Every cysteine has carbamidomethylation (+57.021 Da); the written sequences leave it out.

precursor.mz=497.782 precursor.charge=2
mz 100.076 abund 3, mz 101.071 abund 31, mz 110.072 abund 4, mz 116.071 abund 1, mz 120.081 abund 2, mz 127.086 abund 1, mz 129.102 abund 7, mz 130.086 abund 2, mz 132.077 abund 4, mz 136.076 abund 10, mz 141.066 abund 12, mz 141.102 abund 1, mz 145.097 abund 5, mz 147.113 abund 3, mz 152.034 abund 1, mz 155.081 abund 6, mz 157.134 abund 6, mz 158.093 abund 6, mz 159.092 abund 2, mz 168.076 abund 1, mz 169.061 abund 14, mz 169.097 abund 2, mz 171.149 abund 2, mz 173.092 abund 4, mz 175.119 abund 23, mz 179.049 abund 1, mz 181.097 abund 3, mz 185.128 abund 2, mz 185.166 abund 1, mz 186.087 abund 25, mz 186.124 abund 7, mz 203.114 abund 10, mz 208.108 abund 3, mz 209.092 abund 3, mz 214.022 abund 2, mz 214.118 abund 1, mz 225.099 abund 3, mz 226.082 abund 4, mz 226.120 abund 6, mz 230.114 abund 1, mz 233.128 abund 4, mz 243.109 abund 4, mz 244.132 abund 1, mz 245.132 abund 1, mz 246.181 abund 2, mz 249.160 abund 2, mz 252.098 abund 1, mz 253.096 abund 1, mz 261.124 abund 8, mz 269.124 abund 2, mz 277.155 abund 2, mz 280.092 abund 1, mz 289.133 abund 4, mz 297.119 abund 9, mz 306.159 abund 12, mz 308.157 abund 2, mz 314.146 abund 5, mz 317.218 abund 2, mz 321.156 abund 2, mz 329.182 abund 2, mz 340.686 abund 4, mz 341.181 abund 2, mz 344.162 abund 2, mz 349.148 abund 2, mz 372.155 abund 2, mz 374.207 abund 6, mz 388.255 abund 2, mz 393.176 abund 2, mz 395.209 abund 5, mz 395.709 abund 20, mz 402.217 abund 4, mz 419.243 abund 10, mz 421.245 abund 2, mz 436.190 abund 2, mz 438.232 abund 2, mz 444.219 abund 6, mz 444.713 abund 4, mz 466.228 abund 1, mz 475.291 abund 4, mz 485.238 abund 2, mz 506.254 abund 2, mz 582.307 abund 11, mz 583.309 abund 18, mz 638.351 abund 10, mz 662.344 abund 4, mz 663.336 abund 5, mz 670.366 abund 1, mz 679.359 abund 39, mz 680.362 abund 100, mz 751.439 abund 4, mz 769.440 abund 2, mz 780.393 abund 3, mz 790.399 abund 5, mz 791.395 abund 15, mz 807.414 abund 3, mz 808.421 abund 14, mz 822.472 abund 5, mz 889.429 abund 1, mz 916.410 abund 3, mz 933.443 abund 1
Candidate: ATALYSAAVK (confidence 90%)
Modified residues: none
Chemical formula: C45H75N11O14
Calculated monoisotopic mass: 993.5495 Da
Share of listed intensity explained: 12%
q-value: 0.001
Stretches of unproven order: A1-T2
Interpreted peaks: {"147.113": "y1+", "246.181": "y2+", "317.218": "y3+", "388.255": "y4+", "475.291": "y5+", "638.351": "y6+", "751.439": "y7+", "822.472": "y8+", "173.092": "b2+", "244.132": "b3+", "129.102": "y1-H2O+", "130.086": "y1-NH3+", "155.081": "b2-H2O+", "226.120": "b3-H2O+", "145.097": "a2+", "136.076": "imm(Y)"}

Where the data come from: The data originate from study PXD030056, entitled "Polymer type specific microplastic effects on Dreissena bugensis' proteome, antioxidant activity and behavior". Taxon: Dreissena rostriformis bugensis. The sample: material: digestive gland. Proteolytic enzyme: trypsin. Source instrument: Q Exactive HF-X.